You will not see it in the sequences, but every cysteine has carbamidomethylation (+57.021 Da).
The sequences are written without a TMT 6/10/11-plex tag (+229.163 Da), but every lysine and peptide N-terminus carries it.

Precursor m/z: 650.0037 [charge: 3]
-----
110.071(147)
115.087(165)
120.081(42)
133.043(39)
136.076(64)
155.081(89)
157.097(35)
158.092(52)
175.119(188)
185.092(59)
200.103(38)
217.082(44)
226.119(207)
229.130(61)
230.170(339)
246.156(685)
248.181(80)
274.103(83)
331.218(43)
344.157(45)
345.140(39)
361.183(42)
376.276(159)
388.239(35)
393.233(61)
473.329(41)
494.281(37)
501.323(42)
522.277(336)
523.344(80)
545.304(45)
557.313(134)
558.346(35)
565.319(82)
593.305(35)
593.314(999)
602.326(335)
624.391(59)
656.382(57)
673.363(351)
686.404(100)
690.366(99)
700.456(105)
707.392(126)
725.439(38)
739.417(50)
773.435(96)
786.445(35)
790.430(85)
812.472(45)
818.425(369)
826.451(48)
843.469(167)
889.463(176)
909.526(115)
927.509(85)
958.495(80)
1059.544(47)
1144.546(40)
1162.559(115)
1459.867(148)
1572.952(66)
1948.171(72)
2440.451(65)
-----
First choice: YEAPQATDGLAGALDAR, firm
PTMs: only the fixed ones; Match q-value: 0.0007; Species: Homo sapiens
Fragment ions:
136.076 Imm-Y
158.092 y1-NH3
175.119 y1
200.103 QA internal
217.082 TD internal
226.119 PQ internal
229.130 y2-NH3
230.170 whole tag
246.156 y2
274.103 TDG internal
344.157 y3-NH3
345.140 ATDG internal
361.183 y3
393.233 b1
494.281 a2
522.277 b2
545.304 y5
565.319 a3
593.314 b3
602.326 y6
673.363 y7
690.366 b4
786.445 y8
790.430 a5
818.425 b5
843.469 y9
889.463 b6
958.495 y10
1059.544 y11
1144.546 b9-H2O
1162.559 b9

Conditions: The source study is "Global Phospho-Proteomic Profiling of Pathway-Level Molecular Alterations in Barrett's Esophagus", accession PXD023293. The biological source of the sample is Homo sapiens. Experimental condition: material: esophageal biopsy; multiplexed: Barrett's esophagus, paired adjacent normal and non-Barrett's control biopsies. The digesting enzyme was trypsin. Acquired on Q Exactive HF-X. Multiply charged fragments may be listed at their singly charged m/z, since the data were charge-deconvoluted.